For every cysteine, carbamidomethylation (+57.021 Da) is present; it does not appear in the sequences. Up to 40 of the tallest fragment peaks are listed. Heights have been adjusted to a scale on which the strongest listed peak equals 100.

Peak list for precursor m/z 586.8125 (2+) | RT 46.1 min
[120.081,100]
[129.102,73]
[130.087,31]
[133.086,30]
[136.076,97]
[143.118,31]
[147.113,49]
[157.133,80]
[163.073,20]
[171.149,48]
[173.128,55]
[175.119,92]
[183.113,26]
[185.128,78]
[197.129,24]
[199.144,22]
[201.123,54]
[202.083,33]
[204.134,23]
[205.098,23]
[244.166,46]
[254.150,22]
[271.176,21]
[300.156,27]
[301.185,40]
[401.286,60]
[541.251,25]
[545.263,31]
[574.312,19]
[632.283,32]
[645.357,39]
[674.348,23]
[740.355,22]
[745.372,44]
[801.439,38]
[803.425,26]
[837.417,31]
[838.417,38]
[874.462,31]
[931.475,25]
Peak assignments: 147.113 is y1+, 244.166 is y2+, 301.185 is y3+, 545.263 is y5+, 632.283 is y6+, 745.372 is y7+, 931.475 is y9+, 129.102 is y1-H2O+, 130.087 is y1-NH3+
ID: GALSVISEDGPK
Estimated probability: 0.99
Chemical formula: C50H85N13O19; Matched intensity: 23%; Cleavages seen: 7 of 11; Taxon: Mus musculus; Neutral mass: 1171.610 Da; Order not shown by the fragments: G1-L3, S4-V5, E8-D9

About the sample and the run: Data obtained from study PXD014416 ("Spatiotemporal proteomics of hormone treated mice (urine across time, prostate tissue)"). The biological source of the sample is Mus musculus. The sample: material: prostate; treatment: untreated; time: 8 weeks. Digestion enzyme: trypsin. Instrument: Q Exactive, HCD.